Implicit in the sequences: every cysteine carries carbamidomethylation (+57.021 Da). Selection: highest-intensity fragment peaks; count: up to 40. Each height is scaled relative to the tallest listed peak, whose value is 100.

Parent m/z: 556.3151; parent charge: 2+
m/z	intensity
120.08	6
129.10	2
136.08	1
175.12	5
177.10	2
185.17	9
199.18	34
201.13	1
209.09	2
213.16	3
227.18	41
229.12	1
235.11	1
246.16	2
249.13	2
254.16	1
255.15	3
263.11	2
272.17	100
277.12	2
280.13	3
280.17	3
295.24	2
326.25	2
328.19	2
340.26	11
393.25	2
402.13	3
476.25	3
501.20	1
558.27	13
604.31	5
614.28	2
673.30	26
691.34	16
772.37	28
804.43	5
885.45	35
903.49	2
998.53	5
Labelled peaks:
- 272.17: y(2)
- 227.18: b(2)
- 885.45: y(8)
- 199.18: a(2)
- 772.37: y(7)
- 673.30: y(6)
- 558.27: y(5)
- 340.26: b(3)
- 185.17: int LV-CO
- 998.53: y(9)
- 175.12: y(1)
- 213.16: int LV
- 255.15: y(2)-NH3
- 402.13: int DGND
- 328.19: int LVD
- 326.25: int LLV
- 254.16: y(2)-H2O
What it could be: {"ILLVDGNDPR": 0.99}
Modifications: none; Molecular formula: C48H82N14O16; Calculated mass: 1110.6033 Da; Mass error: +11.1 ppm; Bonds covered: 7 of 9; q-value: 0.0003; Residues the ladder does not order: G6-D8

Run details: The sample was digested using trypsin. The spectra come from Orbitrap Fusion Lumos, and fragmentation was by HCD.